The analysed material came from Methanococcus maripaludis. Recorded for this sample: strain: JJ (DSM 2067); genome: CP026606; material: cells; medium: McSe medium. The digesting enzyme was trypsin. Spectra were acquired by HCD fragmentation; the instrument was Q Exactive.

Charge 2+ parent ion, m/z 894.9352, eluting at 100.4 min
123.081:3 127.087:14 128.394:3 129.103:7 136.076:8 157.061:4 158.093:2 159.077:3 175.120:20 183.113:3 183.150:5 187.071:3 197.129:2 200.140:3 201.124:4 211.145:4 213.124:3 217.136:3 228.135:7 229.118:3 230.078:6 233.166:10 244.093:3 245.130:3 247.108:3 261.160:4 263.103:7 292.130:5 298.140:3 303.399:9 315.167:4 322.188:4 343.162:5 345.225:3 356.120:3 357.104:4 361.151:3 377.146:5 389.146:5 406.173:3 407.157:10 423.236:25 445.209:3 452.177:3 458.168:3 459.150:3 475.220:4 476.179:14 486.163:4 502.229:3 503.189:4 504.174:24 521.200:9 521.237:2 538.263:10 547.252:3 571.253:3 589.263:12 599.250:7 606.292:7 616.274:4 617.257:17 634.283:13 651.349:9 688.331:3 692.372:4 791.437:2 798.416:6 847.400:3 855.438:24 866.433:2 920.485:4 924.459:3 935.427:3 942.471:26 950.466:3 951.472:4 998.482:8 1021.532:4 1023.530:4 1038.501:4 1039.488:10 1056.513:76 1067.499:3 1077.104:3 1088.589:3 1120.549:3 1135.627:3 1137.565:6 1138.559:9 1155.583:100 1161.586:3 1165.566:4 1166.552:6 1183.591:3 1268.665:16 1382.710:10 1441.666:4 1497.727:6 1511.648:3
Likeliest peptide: SGFDNIVNSGFLDTFR
Assignment confidence: 0.99
PTMs: none
Elemental formula: C80H117N21O26
Explained intensity: 69%
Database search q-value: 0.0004
Precursor neutral mass: 1787.856 Da
Residues whose order the peaks leave open: S1-F3
Fragment annotation:
158.093,y1-NH3
175.120,y1
200.140,internal NI-CO
201.124,internal LD-CO
228.135,internal NI
229.118,internal LD
230.078,internal DN
233.166,internal FL-CO
261.160,internal FL
263.103,internal FD
292.130,b3
322.188,y2
343.162,internal DNI
377.146,internal FDN
389.146,b4-H2O
406.173,internal NSGF
407.157,b4
423.236,y3
503.189,b5-H2O
504.174,b5-NH3
521.200,b5
521.237,y4-NH3
538.263,y4
606.292,a6
616.274,b6-H2O
617.257,b6-NH3
634.283,b6
651.349,y5
798.416,y6
847.400,b8
855.438,y7
924.459,y8-H2O
942.471,y8
1038.501,y9-H2O
1039.488,y9-NH3
1056.513,y9
1137.565,y10-H2O
1138.559,y10-NH3
1155.583,y10
1268.665,y11
1382.710,y12
1497.727,y13